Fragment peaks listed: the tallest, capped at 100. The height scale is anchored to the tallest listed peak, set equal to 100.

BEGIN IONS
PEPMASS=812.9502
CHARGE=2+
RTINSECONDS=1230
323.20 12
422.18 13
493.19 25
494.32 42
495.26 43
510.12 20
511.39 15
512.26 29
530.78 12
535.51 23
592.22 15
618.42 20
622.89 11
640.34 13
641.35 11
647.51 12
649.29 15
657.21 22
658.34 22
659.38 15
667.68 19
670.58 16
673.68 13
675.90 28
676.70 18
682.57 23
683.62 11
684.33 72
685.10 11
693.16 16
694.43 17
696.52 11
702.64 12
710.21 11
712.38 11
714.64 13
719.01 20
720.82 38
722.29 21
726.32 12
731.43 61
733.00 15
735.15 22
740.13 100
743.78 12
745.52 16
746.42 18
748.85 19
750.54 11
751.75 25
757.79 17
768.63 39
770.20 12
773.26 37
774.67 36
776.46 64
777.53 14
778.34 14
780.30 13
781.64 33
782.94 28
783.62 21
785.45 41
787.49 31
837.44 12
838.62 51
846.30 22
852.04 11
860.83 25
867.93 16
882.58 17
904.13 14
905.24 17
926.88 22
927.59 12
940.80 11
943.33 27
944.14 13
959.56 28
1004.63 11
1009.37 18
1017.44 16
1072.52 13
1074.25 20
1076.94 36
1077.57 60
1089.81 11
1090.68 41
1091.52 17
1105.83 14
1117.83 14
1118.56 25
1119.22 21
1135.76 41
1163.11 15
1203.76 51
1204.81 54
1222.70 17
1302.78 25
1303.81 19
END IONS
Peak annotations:
y_7	787.49
y_9 +FR	1090.68
y_10 +L	1203.76
y_11 +V	1302.78
y_12++ +H	720.82
b_3 +KGH	323.20
b_5 +VL	535.51
b_6 +F	682.57
b_7 +R	838.62
b_10 +PTV	1135.76
b_11 +S	1222.70
b_11-H2O	1204.81
b_13++ or y_13-H2O++	740.13
b_6 isotope	683.62
y_9 isotope	1091.52
y_11 isotope	1303.81
Putative peptide: KGHVLFRPTVSQQQ
ID confidence: 0.99
Other contenders: nothing close
Elemental formula: C72H117N23O20 | Intensity explained: 24% | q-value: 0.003 | Protein: Inter-alpha-trypsin inhibitor heavy chain H1 (ITIH1, P19827) | Protein's organism: Homo sapiens | Residues the ladder does not order: K1-G2, P8-V10

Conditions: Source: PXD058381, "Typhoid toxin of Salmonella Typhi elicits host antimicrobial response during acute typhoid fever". This sample is of Homo sapiens origin. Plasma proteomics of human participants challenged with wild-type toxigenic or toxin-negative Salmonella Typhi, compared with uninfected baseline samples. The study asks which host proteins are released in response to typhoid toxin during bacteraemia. Sample conditions: material: blood plasma, immunodepleted of 14 abundant proteins. The protein sample was treated with trypsin for digestion. MS instrument: LTQ Orbitrap Elite | fragmentation: CID. Fragment tolerance: 0.5 m/z.